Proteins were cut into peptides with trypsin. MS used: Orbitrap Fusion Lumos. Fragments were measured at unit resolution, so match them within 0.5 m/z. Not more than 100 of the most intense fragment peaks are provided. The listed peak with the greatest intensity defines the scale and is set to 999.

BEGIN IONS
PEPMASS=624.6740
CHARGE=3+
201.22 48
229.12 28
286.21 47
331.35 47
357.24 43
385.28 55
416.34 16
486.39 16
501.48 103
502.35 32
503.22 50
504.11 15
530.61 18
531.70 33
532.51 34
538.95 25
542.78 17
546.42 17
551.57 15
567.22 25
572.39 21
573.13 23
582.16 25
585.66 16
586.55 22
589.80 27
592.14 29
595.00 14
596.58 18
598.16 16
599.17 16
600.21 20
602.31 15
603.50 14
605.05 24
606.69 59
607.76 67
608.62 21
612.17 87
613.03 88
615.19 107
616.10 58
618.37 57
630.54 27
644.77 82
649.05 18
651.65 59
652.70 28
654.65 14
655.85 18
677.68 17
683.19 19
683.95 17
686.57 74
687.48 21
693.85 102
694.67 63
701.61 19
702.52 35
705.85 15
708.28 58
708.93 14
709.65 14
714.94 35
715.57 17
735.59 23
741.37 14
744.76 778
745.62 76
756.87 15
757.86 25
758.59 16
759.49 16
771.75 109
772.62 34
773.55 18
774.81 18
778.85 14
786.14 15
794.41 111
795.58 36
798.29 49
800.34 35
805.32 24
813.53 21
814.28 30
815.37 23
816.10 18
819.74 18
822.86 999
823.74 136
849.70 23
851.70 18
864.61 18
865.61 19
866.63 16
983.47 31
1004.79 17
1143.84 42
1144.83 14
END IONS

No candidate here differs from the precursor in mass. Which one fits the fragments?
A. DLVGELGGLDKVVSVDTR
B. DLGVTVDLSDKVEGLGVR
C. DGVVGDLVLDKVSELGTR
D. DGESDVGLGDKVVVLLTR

B fits best.

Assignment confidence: 99%
Annotated peaks: a2 = 201.22 | b2 = 229.12 | b3 = 286.21 | y3 = 331.35 | b4 = 385.28 | y5 = 501.48 | y5 13C = 502.35 | b11^2+ = 572.39 | b12-H2O^2+ = 613.03 | y6 = 630.54 | y12^2+ = 644.77 | b13^2+ = 686.57 | y13^2+ = 693.85 | b14^2+ = 714.94 | y14^2+ = 744.76 | b15^2+ = 771.75 | y15^2+ = 794.41 | b8 = 813.53 | y16^2+ = 822.86 | b17^2+ = 849.70 | b11 = 1143.84 | b11 13C = 1144.83